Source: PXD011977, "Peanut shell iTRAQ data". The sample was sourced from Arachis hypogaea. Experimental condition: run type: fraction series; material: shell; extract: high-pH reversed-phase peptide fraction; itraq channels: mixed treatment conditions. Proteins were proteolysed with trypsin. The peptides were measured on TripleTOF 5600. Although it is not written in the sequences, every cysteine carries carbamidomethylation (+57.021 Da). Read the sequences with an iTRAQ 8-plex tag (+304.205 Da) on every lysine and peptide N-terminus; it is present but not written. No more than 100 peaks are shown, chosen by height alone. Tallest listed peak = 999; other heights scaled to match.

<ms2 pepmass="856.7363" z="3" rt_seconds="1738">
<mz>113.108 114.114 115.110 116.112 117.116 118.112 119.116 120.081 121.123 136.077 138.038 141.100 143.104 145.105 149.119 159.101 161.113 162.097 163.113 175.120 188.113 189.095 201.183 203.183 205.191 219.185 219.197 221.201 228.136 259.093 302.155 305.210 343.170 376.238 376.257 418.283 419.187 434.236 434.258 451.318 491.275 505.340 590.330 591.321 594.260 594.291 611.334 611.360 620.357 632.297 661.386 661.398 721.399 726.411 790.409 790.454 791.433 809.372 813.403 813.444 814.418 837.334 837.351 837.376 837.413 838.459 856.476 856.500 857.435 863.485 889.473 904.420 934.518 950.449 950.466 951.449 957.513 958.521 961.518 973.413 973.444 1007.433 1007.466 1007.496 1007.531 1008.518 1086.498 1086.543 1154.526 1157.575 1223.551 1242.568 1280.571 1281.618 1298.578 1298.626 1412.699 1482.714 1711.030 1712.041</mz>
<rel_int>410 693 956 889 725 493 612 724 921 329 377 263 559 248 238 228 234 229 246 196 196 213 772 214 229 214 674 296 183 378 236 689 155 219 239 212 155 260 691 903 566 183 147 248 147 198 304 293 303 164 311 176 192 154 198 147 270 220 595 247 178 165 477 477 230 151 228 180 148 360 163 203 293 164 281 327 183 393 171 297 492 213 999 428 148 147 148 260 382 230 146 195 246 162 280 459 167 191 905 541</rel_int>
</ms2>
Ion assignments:
* 451.318 = y1
* 611.360 = y2
* 813.403 = y4
* 973.444 = y5
* 1086.543 = y6
* 1157.575 = y7
* 434.258 = b1
* 594.291 = b2
* 837.376 = b4
* 950.449 = b5
* 1007.466 = b6
* 1154.526 = b7
* 1298.578 = b9
* 1482.714 = b11
* 1223.551 = b8-H2O
* 1280.571 = b9-H2O
* 1281.618 = b9-NH3
* 809.372 = a4
* 305.210 = whole tag
* 113.108 = reporter
* 114.114 = reporter
* 115.110 = reporter
* 116.112 = reporter
* 117.116 = reporter
* 118.112 = reporter
* 119.116 = reporter
* 814.418 = y4 13C
Sequences that fit:
1. ECENLGFSGLALCSDCK, probability 0.99
Chemical formula: C93[13C]14H174N28[15N]2O36S3
Precursor mass error: -15.9 ppm
Bonds covered: 13 of 16
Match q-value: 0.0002
Measured neutral mass: 2567.187 Da
Order not fixed by the main ion series: E3-N4, S8-G9, S14-D15